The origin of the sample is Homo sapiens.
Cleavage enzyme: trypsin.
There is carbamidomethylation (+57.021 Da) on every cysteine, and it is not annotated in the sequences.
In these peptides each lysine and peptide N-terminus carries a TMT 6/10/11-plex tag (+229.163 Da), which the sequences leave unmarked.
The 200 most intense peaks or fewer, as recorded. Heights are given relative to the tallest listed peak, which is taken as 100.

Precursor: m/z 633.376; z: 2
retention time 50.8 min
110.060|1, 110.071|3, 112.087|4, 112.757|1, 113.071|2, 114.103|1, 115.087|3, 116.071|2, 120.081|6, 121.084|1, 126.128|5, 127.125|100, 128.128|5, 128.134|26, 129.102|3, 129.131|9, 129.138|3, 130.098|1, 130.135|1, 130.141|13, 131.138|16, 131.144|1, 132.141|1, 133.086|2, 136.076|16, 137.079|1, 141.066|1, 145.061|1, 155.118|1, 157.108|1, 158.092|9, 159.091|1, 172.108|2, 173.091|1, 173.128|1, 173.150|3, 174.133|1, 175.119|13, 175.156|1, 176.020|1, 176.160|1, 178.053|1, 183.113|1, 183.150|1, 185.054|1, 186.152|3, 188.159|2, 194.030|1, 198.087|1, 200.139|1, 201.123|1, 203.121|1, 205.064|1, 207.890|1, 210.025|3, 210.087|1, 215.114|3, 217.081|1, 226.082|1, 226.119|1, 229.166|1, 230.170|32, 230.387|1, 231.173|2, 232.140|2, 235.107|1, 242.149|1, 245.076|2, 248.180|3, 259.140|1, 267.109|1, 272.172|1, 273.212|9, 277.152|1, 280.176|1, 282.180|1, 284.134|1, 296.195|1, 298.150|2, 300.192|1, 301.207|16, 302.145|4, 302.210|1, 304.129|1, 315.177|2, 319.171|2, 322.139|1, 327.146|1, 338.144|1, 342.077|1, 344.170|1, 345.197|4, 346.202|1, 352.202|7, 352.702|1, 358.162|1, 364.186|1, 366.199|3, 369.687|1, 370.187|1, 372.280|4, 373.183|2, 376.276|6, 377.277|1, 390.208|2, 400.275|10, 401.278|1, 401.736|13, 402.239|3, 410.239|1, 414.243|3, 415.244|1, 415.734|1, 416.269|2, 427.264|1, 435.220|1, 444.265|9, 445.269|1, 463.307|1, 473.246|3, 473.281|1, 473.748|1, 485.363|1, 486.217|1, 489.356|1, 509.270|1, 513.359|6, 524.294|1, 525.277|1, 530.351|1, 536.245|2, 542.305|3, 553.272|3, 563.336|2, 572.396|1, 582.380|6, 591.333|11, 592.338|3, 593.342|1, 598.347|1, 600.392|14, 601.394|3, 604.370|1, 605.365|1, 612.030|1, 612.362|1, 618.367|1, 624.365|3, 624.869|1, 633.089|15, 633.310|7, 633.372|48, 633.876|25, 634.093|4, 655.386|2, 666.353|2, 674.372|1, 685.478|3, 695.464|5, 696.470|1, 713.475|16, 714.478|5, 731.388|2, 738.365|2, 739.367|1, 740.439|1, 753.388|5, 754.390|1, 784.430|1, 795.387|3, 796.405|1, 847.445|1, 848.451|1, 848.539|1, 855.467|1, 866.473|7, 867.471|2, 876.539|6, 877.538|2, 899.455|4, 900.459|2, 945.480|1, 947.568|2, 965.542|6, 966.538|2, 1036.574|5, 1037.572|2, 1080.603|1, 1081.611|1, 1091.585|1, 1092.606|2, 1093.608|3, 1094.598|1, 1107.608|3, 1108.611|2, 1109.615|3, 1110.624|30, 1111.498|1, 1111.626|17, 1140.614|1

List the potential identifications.
AVLSLYASGR
Estimated confidence: high
Runners-up: none close

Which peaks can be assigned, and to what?
127.125,reporter
633.372,p(2+)
230.170,whole tag
128.134,reporter
633.876,p(2+) isotope
131.138,reporter
301.207,b1
136.076,immonium Y
713.475,b5
600.392,b4
130.141,reporter
175.119,y1
400.275,b2
129.131,reporter
158.092,y1-17
273.212,a1
866.473,y8
965.542,y9
513.359,b3
876.539,b6
582.380,b4-18
128.128,reporter
753.388,y7
695.464,b5-18
714.478,b5 isotope
126.128,reporter
302.145,y3-17
372.280,a2
112.087,immonium R-17
601.394,b4 isotope
215.114,y2-17
553.272,y5
685.478,a5
624.365,p-18(2+)
129.138,reporter
867.471,y8 isotope
877.538,b6 isotope
231.173,whole tag isotope
666.353,y6
390.208,y4
966.538,y9 isotope
947.568,b7
373.183,y4-17
536.245,y5-17
232.140,y2
319.171,y3
848.539,a6
302.210,b1 isotope
754.390,y7 isotope
696.470,b5-18 isotope
235.107,int YA
364.186,int SLY
282.180,int VLS-18
183.113,int LS-18
131.144,reporter
624.869,p-18(2+) isotope
157.108,y1-18
201.123,int LS
485.363,a3
137.079,immonium Y isotope
572.396,a4
132.141,reporter isotope
130.135,reporter
300.192,int VLS
322.139,int YAS
145.061,int SG
435.220,int SLYA
401.278,b2 isotope
173.128,int LS-28
304.129,int YAS-18
277.152,int LY

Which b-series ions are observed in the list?
b1, b2, b3, b4, b5, b6 and b7.

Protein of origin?
Actin, cytoplasmic 2 (ACTG1, P63261), residues 138 to 147 (other genes whose proteins hold it: 6).

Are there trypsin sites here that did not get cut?
No missed sites.

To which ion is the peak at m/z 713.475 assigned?
The peak at m/z 713.475 is b5: the first 5 residues (AVLSL), charge 1+.